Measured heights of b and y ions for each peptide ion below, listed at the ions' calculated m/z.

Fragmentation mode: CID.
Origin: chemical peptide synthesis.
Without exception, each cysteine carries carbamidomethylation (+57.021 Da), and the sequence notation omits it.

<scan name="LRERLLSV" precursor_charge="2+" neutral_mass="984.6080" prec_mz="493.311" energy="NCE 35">
<mass_to_charge>205.118 270.192 278.172 334.714 391.256 399.235 434.772 587.388 716.430 868.536</mass_to_charge>
<intensity>50.0 25.0 37.5 25.0 50.0 37.5 100.0 62.5 50.0 12.5</intensity>
<ion>"y2" "b2" "b4++" "b5++" "b6++" "b3" "b7++" "y5" "y6" "b7"</ion>
</scan>

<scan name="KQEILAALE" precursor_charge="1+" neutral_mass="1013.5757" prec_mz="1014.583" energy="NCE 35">
<mass_to_charge>499.287 612.372 683.409 754.446 867.530 886.488</mass_to_charge>
<intensity>4.0 11.0 22.0 47.0 100.0 2.0</intensity>
<ion>"b4" "b5" "b6" "b7" "b8" "y8"</ion>
</scan>

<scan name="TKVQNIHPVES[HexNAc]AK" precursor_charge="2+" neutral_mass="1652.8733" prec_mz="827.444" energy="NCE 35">
<mass_to_charge>329.218 411.235 417.216 457.277 485.746 508.261 509.296 571.320 573.817 637.304 663.338 684.404 712.873 718.873 736.372 754.391 776.920 821.463 833.425 918.516 970.484 1017.584 1083.568 1146.627 1197.611 1325.670 1424.738 1507.775</mass_to_charge>
<intensity>16.0 3.0 1.0 13.0 1.0 18.0 7.0 14.0 7.0 23.0 12.0 100.0 17.0 41.0 4.0 17.0 8.0 68.0 7.0 2.0 92.0 26.0 8.0 54.0 26.0 17.0 9.0 1.0</intensity>
<ion>"b3" "b7++" "y6++" "b4" "y7++" "y3" "b9++" "b5" "b10++" "y4" "y10++" "b6" "y11++" "b11++" "y5" "b12++" "y12++" "b7" "y6" "b8" "y7" "b9" "y8" "b10" "y9" "y10" "y11" "b12"</ion>
</scan>

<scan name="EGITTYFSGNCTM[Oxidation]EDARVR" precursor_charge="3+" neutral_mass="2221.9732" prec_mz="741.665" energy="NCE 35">
<mass_to_charge>300.155 401.203 497.243 501.326 502.251 577.258 634.280 662.790 665.314 706.306 779.840 812.383 899.415 911.896 962.420 975.404 1018.962 1047.473</mass_to_charge>
<intensity>3.3 1.1 2.2 1.1 2.2 2.2 4.4 26.4 3.3 46.1 100.0 1.1 2.2 57.1 69.2 1.1 3.3 2.2</intensity>
<ion>"b3" "b4" "y8++" "y4" "b5" "y9++" "y10++" "y11++" "b6" "y12++" "y13++" "b7" "b8" "y15++" "y16++" "b17++" "y17++" "y18++"</ion>
</scan>

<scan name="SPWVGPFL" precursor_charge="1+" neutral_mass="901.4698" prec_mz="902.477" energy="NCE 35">
<mass_to_charge>279.170 371.171 376.223 433.245 470.240 527.261 532.313 624.314 718.392 771.382 815.445</mass_to_charge>
<intensity>6.0 59.0 33.0 83.0 79.0 57.0 100.0 7.0 96.0 61.0 6.0</intensity>
<ion>"y2" "b3" "y3" "y4" "b4" "b5" "y5" "b6" "y6" "b7" "y7"</ion>
</scan>

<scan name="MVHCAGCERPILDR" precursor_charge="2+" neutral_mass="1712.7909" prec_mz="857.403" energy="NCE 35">
<mass_to_charge>290.146 368.175 403.230 516.314 528.206 558.285 593.803 599.243 613.367 656.264 673.819 712.833 742.348 769.468 770.347 791.883 816.295 898.510 945.338 1058.541 1101.439 1115.563 1186.600 1311.575 1424.660 1539.687</mass_to_charge>
<intensity>2.0 16.0 3.0 2.0 8.0 1.0 2.0 9.0 49.0 7.0 8.0 19.0 17.0 11.0 14.0 5.0 9.0 1.0 28.0 2.0 31.0 2.0 1.0 5.0 4.0 100.0</intensity>
<ion>"y2" "b3" "y3" "y4" "b4" "y9++" "y10++" "b5" "y5" "b6" "y11++" "b12++" "y12++" "y6" "b13++" "y13++" "b7" "y7" "b8" "y8" "b9" "y9" "y10" "b11" "b12" "b13"</ion>
</scan>

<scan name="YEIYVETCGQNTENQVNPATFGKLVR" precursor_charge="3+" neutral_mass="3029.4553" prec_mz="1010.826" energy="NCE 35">
<mass_to_charge>293.113 406.197 410.756 494.801 551.822 569.261 572.388 601.356 665.385 668.329 719.456 722.407 786.928 797.372 820.504 837.452 891.541 894.474 898.419 958.503 987.014 988.594 1058.450 1067.029 1102.637 1115.471 1117.553 1182.074 1231.608 1243.530 1313.140 1369.682 1428.679 1928.833</mass_to_charge>
<intensity>3.0 8.0 2.0 8.0 8.0 5.0 3.0 1.0 2.0 8.0 3.0 4.0 3.0 6.0 3.0 6.0 1.0 12.0 3.0 7.0 36.0 14.0 5.0 34.0 2.0 1.0 55.0 100.0 60.0 3.0 60.0 25.0 2.0 2.0</intensity>
<ion>"b2" "b3" "y7++" "y9++" "y10++" "b4" "y5" "y11++" "y12++" "b5" "y6" "y13++" "y14++" "b6" "y7" "y15++" "y8" "y16++" "b7" "y17++" "y18++" "y9" "b8" "y19++" "y10" "b9" "y20++" "y21++" "y22++" "b10" "y23++" "y24++" "b25++" "b16"</ion>
</scan>

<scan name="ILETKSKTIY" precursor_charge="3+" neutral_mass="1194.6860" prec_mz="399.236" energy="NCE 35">
<mass_to_charge>182.081 227.175 293.184 295.165 356.218 370.221 420.745 451.271 457.266 485.266 507.813 524.308 541.808 611.340 840.483 901.535</mass_to_charge>
<intensity>10.0 14.0 2.0 1.0 3.0 1.0 26.0 7.0 2.0 58.0 9.0 2.0 100.0 5.0 1.0 1.0</intensity>
<ion>"y1" "b2" "b5++" "y2" "b3" "y6++" "y7++" "b8++" "b4" "y8++" "b9++" "y4" "y9++" "y5" "y7" "b8"</ion>
</scan>

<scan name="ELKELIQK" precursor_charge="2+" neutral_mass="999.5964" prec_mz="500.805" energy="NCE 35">
<mass_to_charge>147.113 243.134 275.171 307.181 315.695 363.723 371.229 379.742 388.255 427.753 436.284 500.271 613.356 630.382 726.440 758.477 854.498 871.561</mass_to_charge>
<intensity>13.0 16.0 6.0 1.0 3.0 3.0 44.0 31.0 37.0 16.0 12.0 2.0 24.0 100.0 9.0 23.0 89.0 22.0</intensity>
<ion>"y1" "b2" "y2" "b5++" "y5++" "b6++" "b3" "y6++" "y3" "b7++" "y7++" "b4" "b5" "y5" "b6" "y6" "b7" "y7"</ion>
</scan>

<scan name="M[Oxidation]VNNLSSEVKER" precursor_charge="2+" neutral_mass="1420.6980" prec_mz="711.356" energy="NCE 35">
<mass_to_charge>247.111 304.162 361.154 432.257 474.261 475.197 531.325 559.779 588.281 624.300 637.839 660.367 675.313 747.400 762.345 834.432 891.388 947.516 990.456 1061.559 1175.601 1247.594 1274.670</mass_to_charge>
<intensity>6.2 10.0 11.2 18.8 2.5 8.8 20.0 1.2 78.8 2.5 10.0 11.2 8.8 27.5 1.2 100.0 3.8 26.2 6.2 25.0 27.5 11.2 2.5</intensity>
<ion>"b2" "y2" "b3" "y3" "y8++" "b4" "y4" "b10++" "b5" "b11++" "y11++" "y5" "b6" "y6" "b7" "y7" "b8" "y8" "b9" "y9" "y10" "b11" "y11"</ion>
</scan>

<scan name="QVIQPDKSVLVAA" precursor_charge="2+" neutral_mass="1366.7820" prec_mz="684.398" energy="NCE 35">
<mass_to_charge>228.134 260.160 341.218 373.245 401.737 469.277 498.280 514.293 554.822 566.330 570.835 604.356 620.369 639.874 802.467 809.452 896.484 899.520 995.552 1027.578 1108.636 1140.662 1207.704</mass_to_charge>
<intensity>2.0 2.0 12.0 2.0 1.0 17.0 5.0 1.0 22.0 1.0 2.0 74.0 3.0 100.0 1.0 2.0 1.0 15.0 6.0 3.0 11.0 4.0 4.0</intensity>
<ion>"b2" "y3" "b3" "y4" "y8++" "b4" "b9++" "y10++" "b10++" "b5" "y11++" "b11++" "y12++" "b12++" "y8" "b7" "b8" "y9" "b9" "y10" "b10" "y11" "b11"</ion>
</scan>